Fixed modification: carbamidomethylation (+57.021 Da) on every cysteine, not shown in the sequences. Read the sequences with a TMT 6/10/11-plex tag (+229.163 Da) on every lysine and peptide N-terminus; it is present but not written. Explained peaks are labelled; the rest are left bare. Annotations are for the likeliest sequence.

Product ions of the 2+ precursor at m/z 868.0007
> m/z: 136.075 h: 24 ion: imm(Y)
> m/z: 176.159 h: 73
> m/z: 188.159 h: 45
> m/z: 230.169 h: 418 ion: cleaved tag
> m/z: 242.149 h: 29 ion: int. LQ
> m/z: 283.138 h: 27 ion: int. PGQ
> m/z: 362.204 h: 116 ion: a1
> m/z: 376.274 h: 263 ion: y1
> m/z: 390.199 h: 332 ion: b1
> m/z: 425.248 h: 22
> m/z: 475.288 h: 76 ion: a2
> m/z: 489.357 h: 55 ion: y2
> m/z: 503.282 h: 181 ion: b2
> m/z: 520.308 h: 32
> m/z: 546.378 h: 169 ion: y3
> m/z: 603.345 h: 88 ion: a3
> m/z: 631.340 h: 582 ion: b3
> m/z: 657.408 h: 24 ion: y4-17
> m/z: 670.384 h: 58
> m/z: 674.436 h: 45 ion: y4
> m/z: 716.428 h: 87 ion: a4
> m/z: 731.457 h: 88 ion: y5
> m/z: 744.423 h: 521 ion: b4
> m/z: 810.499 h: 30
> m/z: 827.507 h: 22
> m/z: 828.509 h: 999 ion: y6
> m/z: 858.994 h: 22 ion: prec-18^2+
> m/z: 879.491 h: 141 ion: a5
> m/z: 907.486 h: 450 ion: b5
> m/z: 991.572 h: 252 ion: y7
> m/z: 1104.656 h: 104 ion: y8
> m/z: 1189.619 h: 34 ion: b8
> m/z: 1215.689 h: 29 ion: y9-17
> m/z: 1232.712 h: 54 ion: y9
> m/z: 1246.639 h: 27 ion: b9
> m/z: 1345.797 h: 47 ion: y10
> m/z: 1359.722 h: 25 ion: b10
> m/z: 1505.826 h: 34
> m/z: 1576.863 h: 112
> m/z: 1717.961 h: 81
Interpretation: CLQLYPGQGLK
Match probability: 99%
Alternatives: none found
Modified residues: only the fixed ones | Formula: C73[13C]8H133N17[15N]2O20S | Matched intensity: 91% | Backbone bonds with an ion: 10 of 10 | Taxon: Nematostella vectensis | Residues whose order the peaks leave open: none

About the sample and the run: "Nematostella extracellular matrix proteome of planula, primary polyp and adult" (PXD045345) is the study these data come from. Source species: Nematostella vectensis. Recorded for this sample: material: decellularized mesoglea (extracellular matrix). The sample was digested using trypsin. Measured on Q Exactive.